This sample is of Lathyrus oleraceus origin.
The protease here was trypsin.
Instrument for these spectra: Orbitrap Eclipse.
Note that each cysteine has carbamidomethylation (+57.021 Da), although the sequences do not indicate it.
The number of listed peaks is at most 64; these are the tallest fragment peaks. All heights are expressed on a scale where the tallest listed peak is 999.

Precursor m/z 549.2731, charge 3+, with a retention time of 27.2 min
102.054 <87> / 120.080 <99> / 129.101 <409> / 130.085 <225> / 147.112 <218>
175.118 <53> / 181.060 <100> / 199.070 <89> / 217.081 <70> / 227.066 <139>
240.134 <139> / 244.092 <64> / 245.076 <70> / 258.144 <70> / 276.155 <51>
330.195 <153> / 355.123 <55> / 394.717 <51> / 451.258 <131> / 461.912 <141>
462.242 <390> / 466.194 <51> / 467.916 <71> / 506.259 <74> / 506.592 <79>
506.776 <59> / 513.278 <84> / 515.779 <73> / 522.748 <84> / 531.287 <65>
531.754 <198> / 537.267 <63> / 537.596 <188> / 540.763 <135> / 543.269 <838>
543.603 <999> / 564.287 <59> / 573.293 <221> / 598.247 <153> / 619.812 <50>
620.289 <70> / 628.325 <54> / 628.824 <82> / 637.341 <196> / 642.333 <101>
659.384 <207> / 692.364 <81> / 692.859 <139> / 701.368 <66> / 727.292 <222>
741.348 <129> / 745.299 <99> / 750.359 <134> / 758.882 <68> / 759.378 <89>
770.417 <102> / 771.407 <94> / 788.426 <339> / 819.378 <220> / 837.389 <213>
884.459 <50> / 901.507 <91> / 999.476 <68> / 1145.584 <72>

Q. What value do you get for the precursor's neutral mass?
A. Computed: 1644.797 Da. Method: (m/z − 1.00728) × 3.

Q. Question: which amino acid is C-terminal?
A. That is lysine (K).

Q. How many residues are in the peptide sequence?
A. A total of 13 residues.

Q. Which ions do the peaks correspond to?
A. 102.054 is a1, 129.101 is y1-H2O, 130.085 is y1-NH3, 147.112 is y1, 217.081 is a2, 227.066 is b2-H2O, 244.092 is int DQ, 245.076 is b2, 258.144 is y2-H2O, 276.155 is y2, 330.195 is y5^2, 355.123 is b3-H2O, 394.717 is y6^2, 451.258 is y7^2, 467.916 is y11^3, 506.259 is y12^3, 506.592 is y12^3 isotope, 506.776 is y8-H2O^2, 513.278 is int IENR, 515.779 is y8^2, 543.269 is parent-H2O^3, 543.603 is parent-H2O^3 isotope, 564.287 is y9-H2O^2, 573.293 is y9^2, 598.247 is b5-H2O, 620.289 is b10-H2O^2, 628.824 is y10-NH3^2, 637.341 is y10^2, 659.384 is y5, 692.364 is y11-H2O^2, 692.859 is y11-NH3^2, 701.368 is y11^2, 727.292 is b6-H2O, 741.348 is b12-H2O^2, 745.299 is b6, 750.359 is b12^2, 758.882 is y12^2, 759.378 is y12^2 isotope, 770.417 is y6-H2O, 788.426 is y6, 901.507 is y7, 1145.584 is y9

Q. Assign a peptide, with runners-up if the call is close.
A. EDQKDEIENRLEK (confident)